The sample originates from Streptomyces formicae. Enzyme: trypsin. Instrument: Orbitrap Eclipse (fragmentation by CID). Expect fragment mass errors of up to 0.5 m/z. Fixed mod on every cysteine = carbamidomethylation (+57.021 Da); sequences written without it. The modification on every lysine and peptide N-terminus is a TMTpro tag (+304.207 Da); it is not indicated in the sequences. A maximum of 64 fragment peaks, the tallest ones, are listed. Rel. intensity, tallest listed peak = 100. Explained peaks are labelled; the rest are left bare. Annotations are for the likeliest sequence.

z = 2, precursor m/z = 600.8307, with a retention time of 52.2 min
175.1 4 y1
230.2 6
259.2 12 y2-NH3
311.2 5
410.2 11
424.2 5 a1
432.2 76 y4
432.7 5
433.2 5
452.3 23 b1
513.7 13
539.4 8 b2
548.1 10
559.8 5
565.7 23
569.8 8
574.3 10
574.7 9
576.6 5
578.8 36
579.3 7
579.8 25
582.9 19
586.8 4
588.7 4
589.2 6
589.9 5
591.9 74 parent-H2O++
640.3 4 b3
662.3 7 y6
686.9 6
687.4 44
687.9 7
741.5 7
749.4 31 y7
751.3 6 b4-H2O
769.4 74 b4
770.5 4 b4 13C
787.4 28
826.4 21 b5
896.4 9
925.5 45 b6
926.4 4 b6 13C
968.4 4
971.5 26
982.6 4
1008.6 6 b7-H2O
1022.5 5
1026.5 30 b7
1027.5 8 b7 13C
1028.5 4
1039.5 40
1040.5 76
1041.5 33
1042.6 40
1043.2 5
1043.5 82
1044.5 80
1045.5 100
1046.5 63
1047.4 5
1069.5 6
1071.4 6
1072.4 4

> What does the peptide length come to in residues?
It contains 8 residues.

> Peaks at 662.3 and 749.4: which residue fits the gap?
They sit 87.1 apart, and that matches serine (S) (residue mass 87.0).

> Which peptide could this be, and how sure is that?
FSTEGVTR (confident, 99%)

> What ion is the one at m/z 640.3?
The ion at m/z 640.3 is b3, corresponding to the first 3 residues (FST), charge 1+.

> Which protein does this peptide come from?
Putative fatty acid synthase (KY5_2506, A0A291Q7X1), residues 209 to 216.